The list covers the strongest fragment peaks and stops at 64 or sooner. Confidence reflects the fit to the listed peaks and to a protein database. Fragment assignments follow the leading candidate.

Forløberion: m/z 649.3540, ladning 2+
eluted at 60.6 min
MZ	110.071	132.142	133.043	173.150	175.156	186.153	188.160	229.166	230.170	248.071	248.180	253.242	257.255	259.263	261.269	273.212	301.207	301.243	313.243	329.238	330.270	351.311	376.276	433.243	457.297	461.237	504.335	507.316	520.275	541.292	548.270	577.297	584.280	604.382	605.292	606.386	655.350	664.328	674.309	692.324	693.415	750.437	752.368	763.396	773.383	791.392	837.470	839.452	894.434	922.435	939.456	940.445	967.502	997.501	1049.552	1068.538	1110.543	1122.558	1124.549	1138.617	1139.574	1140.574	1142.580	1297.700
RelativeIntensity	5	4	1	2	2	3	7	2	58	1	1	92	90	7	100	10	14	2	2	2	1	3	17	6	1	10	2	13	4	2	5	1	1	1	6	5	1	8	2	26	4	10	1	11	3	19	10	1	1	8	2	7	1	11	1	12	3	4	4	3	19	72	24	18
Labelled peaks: 376.276 is y(1) +K[TMT6plex], 507.316 is y(2) +M, 606.386 is y(3) +V, 693.415 is y(4) +S, 750.437 is y(5) +G, 837.470 is y(6) +S, 997.501 is y(7) +C[Carbamidomethyl], 301.207 is b(1) +[TMT6plex]-A, 461.237 is b(2) +C[Carbamidomethyl], 548.270 is b(3) +S, 605.292 is b(4) +G, 692.324 is b(5) +S, 791.392 is b(6) +V, 922.435 is b(7) +M, 674.309 is b(5)-H2O, 773.383 is b(6)-H2O, 273.212 is a(1), 433.243 is a(2), 520.275 is a(3), 577.297 is a(4), 664.328 is a(5), 763.396 is a(6), 894.434 is a(7), 1297.700 is precursor, 133.043 is C(cam) immonium, 230.170 is whole tag
Proposed sequence: [TMT6plex]-AC[Carbamidomethyl]SGSVMK[TMT6plex] (0.99)
Calculated monoisotopic mass: 1296.6936 Da
Precursor error: -0.1 ppm
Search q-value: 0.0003
Protein's organism: Mytilus galloprovincialis
Measured neutral mass: 1296.693 Da

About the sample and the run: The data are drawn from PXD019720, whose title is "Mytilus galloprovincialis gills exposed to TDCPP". The origin of the sample is Mytilus galloprovincialis. Recorded for this sample: run type: fraction series; material: gills; mixed conditions: control, solvent control (acetone) and TDCPP 10 µg/L at 7 and 28 days; extract: high pH reversed-phase peptide fraction; fraction: fraction 6. The protease here was trypsin. Acquisition was done on LTQ Orbitrap Elite.